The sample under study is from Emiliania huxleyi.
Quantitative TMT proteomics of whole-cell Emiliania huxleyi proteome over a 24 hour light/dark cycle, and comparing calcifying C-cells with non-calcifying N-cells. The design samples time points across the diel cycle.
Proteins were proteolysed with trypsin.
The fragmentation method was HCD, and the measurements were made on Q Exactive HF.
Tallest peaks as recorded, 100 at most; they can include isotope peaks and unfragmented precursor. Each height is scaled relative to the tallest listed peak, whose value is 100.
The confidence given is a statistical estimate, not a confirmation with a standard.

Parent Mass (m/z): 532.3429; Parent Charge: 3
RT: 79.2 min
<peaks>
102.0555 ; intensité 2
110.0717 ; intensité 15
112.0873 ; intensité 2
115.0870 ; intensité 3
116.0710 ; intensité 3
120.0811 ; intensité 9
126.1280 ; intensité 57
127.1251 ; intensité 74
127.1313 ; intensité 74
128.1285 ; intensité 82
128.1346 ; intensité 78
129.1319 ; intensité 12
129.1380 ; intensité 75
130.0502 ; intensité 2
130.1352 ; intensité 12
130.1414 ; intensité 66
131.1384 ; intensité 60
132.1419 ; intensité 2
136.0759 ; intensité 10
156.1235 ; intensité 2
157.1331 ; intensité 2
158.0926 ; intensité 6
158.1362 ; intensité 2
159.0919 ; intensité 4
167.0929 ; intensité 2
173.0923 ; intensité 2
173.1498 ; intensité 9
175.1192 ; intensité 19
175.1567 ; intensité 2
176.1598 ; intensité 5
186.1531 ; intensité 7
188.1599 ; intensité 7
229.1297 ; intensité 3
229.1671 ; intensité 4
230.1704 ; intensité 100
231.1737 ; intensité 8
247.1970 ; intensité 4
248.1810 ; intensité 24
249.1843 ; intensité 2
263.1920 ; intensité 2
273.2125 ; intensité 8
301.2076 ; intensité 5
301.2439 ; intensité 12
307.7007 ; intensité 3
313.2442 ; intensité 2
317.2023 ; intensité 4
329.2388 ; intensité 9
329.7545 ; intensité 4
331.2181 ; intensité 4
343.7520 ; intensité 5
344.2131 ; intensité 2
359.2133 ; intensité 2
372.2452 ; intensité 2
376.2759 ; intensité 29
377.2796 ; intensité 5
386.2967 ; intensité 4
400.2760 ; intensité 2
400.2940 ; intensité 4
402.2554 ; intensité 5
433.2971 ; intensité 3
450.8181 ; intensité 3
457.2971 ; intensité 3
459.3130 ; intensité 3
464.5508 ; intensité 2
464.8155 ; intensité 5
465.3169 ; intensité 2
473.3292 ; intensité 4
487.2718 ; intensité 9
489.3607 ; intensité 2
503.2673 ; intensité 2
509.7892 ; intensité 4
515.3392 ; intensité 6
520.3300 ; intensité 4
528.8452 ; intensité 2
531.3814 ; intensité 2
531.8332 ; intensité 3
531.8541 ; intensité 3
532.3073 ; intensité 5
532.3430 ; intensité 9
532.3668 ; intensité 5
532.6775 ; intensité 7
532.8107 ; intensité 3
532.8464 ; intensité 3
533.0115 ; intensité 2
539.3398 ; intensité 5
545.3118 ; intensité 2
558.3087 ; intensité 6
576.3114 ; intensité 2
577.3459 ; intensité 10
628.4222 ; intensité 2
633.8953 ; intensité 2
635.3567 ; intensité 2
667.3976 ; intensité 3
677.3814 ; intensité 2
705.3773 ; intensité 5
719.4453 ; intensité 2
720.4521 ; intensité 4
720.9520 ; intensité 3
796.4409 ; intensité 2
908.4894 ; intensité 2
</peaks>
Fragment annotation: immonium E (102.0555), reporter (126.1280), reporter (127.1251), reporter (127.1313), reporter (128.1285), reporter (128.1346), reporter (129.1319), reporter (129.1380), reporter (130.1352), reporter (130.1414), reporter (131.1384), reporter 13C (132.1419), immonium Y (136.0759), cleaved tag (230.1704), cleaved tag 13C (231.1737), a1 (301.2439), b1 (329.2388), b2++ (343.7520), y1 (376.2759), y1 13C (377.2796), b3++ (400.2940), b4++ (464.8155), b4++ 13C (465.3169), b5-NH3++ (520.3300), b5++ (528.8452), prec+++ (532.3430), prec+++ 13C (532.6775), prec+++ 13C2 (533.0115), y2 (539.3398), y6++ (633.8953), y3 (667.3976), y4 (796.4409)
Matches:
1. (tmt)-VK(tmt)IEQYK(tmt) (99%)
PTMs: a TMT 6/10/11-plex tag on the N-terminus, a TMT 6/10/11-plex tag on K2 and a TMT 6/10/11-plex tag on K7; Formula: C66[13C]12H130N13[15N]3O18; Calculated mass: 1594.0063 Da; Precursor mass error: +0.4 ppm; Cleavages seen: 6 of 6; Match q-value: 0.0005; Measured neutral mass: 1594.007 Da; Order taken from the database: none